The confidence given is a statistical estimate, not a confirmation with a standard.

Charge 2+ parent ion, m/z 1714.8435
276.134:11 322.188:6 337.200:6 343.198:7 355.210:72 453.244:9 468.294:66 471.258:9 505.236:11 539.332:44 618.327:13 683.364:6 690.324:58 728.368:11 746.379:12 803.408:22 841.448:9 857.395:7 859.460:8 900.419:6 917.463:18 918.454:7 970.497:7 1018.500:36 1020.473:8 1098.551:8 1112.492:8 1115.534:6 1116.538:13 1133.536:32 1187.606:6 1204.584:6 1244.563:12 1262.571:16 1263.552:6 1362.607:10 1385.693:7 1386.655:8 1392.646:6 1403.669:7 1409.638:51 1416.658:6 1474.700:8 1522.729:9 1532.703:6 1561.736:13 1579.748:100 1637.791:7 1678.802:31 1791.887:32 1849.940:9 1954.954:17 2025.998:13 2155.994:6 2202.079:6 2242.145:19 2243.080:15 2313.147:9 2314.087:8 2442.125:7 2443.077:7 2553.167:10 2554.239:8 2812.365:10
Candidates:
#1 FQSAAIGALQEASEAYLVGLFEDTNLC(+47.98)AIHAK (90%)
Bonds covered: 24 of 31
Protein match: Histone H3.3 (H3-3A, P84243)
Location: 85-116
Observed mass: 3427.672 Da
Order not shown by the fragments: F1-Q2, S3-A5, G7-A8, S13-E14, H30-K32
Peak annotations: 355.21 y3, 468.29 y4, 539.33 y5, 690.32 y6, 803.41 y7, 917.46 y8, 1018.50 y9, 1133.54 y10, 1262.57 y11, 1409.64 y12, 1522.73 y13, 1579.75 y14, 1678.80 y15, 1791.89 y16, 1954.95 y17, 2026.00 y18, 2313.15 y21, 2442.13 y22, 276.13 b2, 505.24 b5, 618.33 b6, 746.38 b8, 859.46 b9, 1187.61 b12, 1403.67 b14, 1474.70 b15, 1637.79 b16, 1849.94 b18, 337.20 y3-H2O, 900.42 y8-NH3, 1115.53 y10-H2O, 1244.56 y11-H2O, 1561.74 y14-H2O, 2553.17 y23-NH3, 728.37 b8-H2O, 841.45 b9-H2O, 970.50 b10-NH3, 1098.55 b11-H2O, 1385.69 b14-H2O, 1386.66 b14-NH3, 322.19 int. AIH, 343.20 int. SAAI

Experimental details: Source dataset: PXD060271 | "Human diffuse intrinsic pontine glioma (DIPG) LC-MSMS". The sample was obtained from Homo sapiens. The sample: material: cells; extract: anti-Flag immunoprecipitation. Peptides were generated by digestion with trypsin. Note that the data were acquired on Q Exactive HF with HCD fragmentation.